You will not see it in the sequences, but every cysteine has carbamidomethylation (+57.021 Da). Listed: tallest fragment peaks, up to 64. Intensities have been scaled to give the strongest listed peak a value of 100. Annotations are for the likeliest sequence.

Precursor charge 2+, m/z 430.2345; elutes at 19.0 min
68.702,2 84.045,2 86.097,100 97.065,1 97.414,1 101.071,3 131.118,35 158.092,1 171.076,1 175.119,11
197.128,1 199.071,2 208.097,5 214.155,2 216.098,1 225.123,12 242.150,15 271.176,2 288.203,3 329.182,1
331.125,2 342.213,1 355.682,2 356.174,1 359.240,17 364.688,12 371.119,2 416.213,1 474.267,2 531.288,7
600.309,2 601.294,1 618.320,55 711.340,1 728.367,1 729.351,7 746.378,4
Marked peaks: 84.045 is Imm-Q-NH3; 86.097 is Imm-L/I; 101.071 is Imm-Q; 158.092 is y1-NH3; 175.119 is y1; 214.155 is a2; 216.098 is internal-QS; 225.123 is b2-NH3; 242.150 is b2; 271.176 is y2-NH3; 288.203 is y2; 329.182 is b3; 331.125 is internal-SGDA; 342.213 is y3-NH3; 359.240 is y3; 364.688 is y7-H2O²⁺; 474.267 is y4; 531.288 is y5; 600.309 is y6-H2O; 601.294 is y6-NH3; 618.320 is y6; 728.367 is y7-H2O; 729.351 is y7-NH3; 746.378 is y7
ID: LQSGDALR
Est. probability: 99%
Runners-up: nothing close
Molecular formula: C35H62N12O13 | Monoisotopic mass: 858.4559 Da | Intensity explained: 83% | Bond coverage: 7 of 7

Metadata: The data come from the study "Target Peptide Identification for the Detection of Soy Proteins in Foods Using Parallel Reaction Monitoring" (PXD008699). The sample was sourced from Glycine max. Conditions of this sample: material: seed (soy ingredient); extract: Tris-HCl urea DTT PVPP buffer, tryptic digest. Protease: trypsin. MS instrument: Q Exactive | fragmentation: HCD.